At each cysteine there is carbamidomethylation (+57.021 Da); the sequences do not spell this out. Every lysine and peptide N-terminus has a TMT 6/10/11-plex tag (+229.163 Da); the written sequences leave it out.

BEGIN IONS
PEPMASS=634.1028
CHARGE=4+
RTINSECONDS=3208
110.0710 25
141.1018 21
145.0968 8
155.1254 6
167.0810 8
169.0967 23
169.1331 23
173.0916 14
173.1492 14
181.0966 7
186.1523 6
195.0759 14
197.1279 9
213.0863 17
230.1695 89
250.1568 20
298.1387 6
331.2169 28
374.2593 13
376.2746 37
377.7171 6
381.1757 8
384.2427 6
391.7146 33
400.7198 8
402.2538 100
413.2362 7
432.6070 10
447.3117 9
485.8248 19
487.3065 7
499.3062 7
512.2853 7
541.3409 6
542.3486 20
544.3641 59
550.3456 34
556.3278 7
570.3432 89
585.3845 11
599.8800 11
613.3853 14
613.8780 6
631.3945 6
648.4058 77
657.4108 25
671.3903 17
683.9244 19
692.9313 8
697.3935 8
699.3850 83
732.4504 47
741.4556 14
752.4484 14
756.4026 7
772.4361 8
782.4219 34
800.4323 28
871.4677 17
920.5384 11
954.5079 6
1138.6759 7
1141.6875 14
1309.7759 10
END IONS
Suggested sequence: TAPAETATPAPVEKS[+79.9663]PAK
Reliability: confident
Modified residues: phosphorylation on S15 | Elemental formula: C101[13C]12H189N23[15N]3O36P | Share of listed intensity explained: 74% | From protein: Histone H1.5 (H1-5, P16401) | Organism: Homo sapiens | Cleavage: one end was not made by the enzyme | Order taken from the database: T8-A10, P11-S15
Fragment assignments: 402.2538 = b2; 570.3432 = b4; 230.1695 = intact tag; 699.3850 = b5; 648.4058 = y8-H3PO4^2; 544.3641 = y3; 732.4504 = y10-H3PO4^2; 376.2746 = y1; 550.3456 = y6-H3PO4^2; 782.4219 = b6-H2O; 800.4323 = b6; 331.2169 = b1; 169.1331 = int PV-CO; 169.0967 = int AP; 141.1018 = int AP-CO; 542.3486 = a4; 683.9244 = y9-H3PO4^2; 485.8248 = y5-H3PO4^2; 671.3903 = a5; 871.4677 = b7; 613.3853 = y4-H3PO4; 173.0916 = int TA; 374.2593 = a2; 599.8800 = y7-H3PO4^2; 447.3117 = y2; 197.1279 = int PV; 145.0968 = int TA-CO; 697.3935 = y8^2; 772.4361 = y10-H2O^2; 487.3065 = int EK; 499.3062 = b3; 298.1387 = int PAE; 954.5079 = b8-H2O; 384.2427 = b2-H2O

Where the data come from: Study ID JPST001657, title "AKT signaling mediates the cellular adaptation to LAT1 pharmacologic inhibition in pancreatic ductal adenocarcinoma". The sample derives from Homo sapiens. Enzyme: trypsin. Acquisition instrument: Q Exactive.